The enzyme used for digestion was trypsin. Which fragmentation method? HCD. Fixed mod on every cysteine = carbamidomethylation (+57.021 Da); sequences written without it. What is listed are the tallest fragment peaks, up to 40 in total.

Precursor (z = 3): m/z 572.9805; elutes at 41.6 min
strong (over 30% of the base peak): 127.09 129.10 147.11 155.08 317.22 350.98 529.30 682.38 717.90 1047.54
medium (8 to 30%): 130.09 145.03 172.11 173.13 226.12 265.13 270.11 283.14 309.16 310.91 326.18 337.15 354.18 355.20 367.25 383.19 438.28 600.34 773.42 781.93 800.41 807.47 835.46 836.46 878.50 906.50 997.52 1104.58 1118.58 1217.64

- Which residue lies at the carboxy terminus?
  K, that is, lysine.

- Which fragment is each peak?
  147.11: y(1) +K, 317.22: y(3) +GL, 529.30: y(5) +PD, 600.34: y(6) +A, 997.52: y(10), 682.38: y(13)++ +PLR, 717.90: y(14)++ +A, 781.93: y(15)++ +Q, 155.08: b(2) +GP, 283.14: b(3) +Q, 354.18: b(4) +A, 129.10: y(1)-H2O, 130.09: y(1)-NH3, 773.42: y(15)-NH3++, 265.13: b(3)-H2O, 337.15: b(4)-NH3, 127.09: a(2), 326.18: a(4), 226.12: internal PQ, 270.11: internal PDG, 367.25: internal PLR, 383.19: internal PDGL, 438.28: internal APLR

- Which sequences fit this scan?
  GPQAPLRPGGWAPDGLK, probability 99%

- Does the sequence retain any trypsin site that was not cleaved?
  None present.

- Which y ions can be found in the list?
  y1, y3, y5, y6, y10, y13, y14 and y15.

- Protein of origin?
  Elongin BC and Polycomb repressive complex 2-associated protein (EPOP, A6NHQ4), residues 72 to 88.